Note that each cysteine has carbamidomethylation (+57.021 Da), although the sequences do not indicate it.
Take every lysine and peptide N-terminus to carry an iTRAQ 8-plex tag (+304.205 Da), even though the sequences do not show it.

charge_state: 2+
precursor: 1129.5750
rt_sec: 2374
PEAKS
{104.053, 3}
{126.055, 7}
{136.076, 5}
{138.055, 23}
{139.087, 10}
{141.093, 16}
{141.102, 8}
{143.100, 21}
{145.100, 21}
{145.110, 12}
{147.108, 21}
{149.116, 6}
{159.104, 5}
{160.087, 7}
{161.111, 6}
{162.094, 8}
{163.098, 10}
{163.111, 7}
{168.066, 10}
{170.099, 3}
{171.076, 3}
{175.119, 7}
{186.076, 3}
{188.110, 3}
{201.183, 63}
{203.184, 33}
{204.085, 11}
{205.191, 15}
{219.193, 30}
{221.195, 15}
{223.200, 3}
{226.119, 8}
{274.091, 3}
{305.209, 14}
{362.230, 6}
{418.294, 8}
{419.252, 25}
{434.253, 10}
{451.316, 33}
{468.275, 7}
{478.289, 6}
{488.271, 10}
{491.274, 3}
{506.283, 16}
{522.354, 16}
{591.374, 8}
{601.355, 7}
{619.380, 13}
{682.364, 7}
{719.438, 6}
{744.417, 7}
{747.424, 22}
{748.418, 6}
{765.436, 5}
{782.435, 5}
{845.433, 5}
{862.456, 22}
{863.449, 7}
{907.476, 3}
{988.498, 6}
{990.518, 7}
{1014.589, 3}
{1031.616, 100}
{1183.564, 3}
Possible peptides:
  NSLQDQLDEEMEAK - 99%
Modified residues: only the fixed ones
Elemental formula: C80[13C]14H156N24[15N]2O35S
Monoisotopic mass: 2257.1358 Da
Backbone bonds with an ion: 9 of 13
Source protein: Myosin-11 (MYH11, P35749)
Precursor neutral mass: 2257.135 Da
Residues whose order the peaks leave open: L7-E10, M11-E12
Annotated peaks:
ion	m/z
y1	451.316
y2	522.354
y4	782.435
b1	419.252
b2	506.283
b3	619.380
b4	747.424
b5	862.456
b6	990.518
b2-H2O	488.271
b3-H2O	601.355
b5-NH3	845.433
a2	478.289
a3	591.374
immonium M	104.053
whole tag	305.209

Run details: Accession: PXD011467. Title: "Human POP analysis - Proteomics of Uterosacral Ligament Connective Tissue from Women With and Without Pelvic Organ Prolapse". Species of origin: Homo sapiens. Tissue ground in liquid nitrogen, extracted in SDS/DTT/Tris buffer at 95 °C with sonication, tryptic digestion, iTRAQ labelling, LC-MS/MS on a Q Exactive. Conditions of this sample: material: uterosacral ligament connective tissue. Protein cleavage by trypsin. Run on Q Exactive.